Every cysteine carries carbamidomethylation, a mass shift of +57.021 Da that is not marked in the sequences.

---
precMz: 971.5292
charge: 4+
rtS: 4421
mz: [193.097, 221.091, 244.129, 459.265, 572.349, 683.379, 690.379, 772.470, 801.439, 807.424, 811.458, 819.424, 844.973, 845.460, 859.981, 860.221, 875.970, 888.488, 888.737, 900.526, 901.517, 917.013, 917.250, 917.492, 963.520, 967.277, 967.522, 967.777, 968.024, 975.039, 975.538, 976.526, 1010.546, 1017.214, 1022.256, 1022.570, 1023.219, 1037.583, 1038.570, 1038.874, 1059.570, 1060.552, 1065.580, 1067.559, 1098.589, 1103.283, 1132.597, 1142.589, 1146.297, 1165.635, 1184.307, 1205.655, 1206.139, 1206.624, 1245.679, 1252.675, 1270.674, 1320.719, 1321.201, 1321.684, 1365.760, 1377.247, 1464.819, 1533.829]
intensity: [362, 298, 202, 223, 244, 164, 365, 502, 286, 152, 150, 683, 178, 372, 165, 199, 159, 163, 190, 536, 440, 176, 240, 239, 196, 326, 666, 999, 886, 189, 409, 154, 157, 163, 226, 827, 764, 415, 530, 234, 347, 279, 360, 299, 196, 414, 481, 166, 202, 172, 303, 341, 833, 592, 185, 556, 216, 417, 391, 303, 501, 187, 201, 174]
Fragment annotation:
193.097  a2+
221.091  b2+
244.129  DK internal
459.265  y4+
572.349  y5+
683.379  y12++
690.379  b6+
772.470  y7+
801.439  y14++
819.424  b7+
844.973  y15++
900.526  y8+
901.517  y16++
967.277  precursor-NH3++++
967.522  precursor-NH3++++ isotope
967.777  precursor-NH3++++ 2nd isotope
968.024  b17++
975.039  y17++
975.538  y17++ isotope
1010.546  y18++
1037.583  y9+
1067.559  y19++
1132.597  b20-H2O++
1165.635  y10+
1205.655  y21++
1252.675  y11+
1365.760  y12+
1464.819  y13+
Proposed peptides: {"GYLDKLEPSKITKFENAFLSHVISQHQSLLGNIR": 0.99}
PTMs: none; Molecular formula: C176H280N48O51; Cleavages seen: 19 of 33; Protein's organism: Mus musculus; Neutral mass: 3882.088 Da; Stretches of unproven order: G1-Y2, L3-L6, P8-K13, F14-E15, S28-L29, G31-R34

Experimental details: The sample comes from Mus musculus. The study asks whether the muscle-specific E3 ubiquitin ligase MuRF1 is required for muscle wasting caused by pancreatic cancer. Wild-type and MuRF1 knockout mice received orthotopic KPC pancreatic tumor cells or saline (sham), and tibialis anterior muscles were collected over tumor progression. This dataset covers the ubiquitinome, measured on pooled muscle samples per group. Recorded for this sample: material: tibialis anterior muscle (pooled); extract: diGly (K-ε-GG) ubiquitin remnant peptide enrichment. Digest: trypsin. The fragmentation method was HCD, and the measurements were made on Orbitrap Fusion Lumos.